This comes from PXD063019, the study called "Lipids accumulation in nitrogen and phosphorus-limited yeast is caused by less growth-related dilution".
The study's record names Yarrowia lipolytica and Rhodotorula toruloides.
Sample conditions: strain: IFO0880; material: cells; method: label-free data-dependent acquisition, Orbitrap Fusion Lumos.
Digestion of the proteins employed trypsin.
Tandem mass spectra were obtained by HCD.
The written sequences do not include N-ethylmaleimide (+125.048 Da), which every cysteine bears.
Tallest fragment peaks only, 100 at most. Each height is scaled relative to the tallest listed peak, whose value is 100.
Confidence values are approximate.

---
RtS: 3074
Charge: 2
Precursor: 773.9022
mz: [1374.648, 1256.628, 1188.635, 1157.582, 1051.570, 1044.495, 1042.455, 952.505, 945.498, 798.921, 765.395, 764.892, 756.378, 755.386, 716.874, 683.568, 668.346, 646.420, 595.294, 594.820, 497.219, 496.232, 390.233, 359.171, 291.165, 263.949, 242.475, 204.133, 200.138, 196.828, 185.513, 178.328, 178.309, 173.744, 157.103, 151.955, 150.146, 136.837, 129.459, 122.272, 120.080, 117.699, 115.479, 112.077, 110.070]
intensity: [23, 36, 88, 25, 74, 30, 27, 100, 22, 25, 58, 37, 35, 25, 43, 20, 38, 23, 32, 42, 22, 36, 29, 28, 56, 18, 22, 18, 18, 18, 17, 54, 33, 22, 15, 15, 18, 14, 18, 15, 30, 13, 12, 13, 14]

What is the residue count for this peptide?
It has 14 residues.

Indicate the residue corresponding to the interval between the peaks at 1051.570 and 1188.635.
The step is 137.065; histidine (H) has residue mass 137.059 and matches it.

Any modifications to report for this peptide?
No, none.

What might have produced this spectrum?
NPFHVSQAYLVSGK
Assignment confidence: very high, 99%

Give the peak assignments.
- H immonium, 110.070
- F immonium, 120.080
- y2, 204.133
- y3, 291.165
- b3, 359.171
- y4, 390.233
- b4, 496.232
- y11++, 594.820
- b5, 595.294
- y12++, 668.346
- y13++, 716.874
- precursor-H2O++, 764.892
- precursor-NH3++, 765.395
- y9, 952.505
- b9, 1044.495
- y10, 1051.570
- b10, 1157.582
- y11, 1188.635
- b11, 1256.628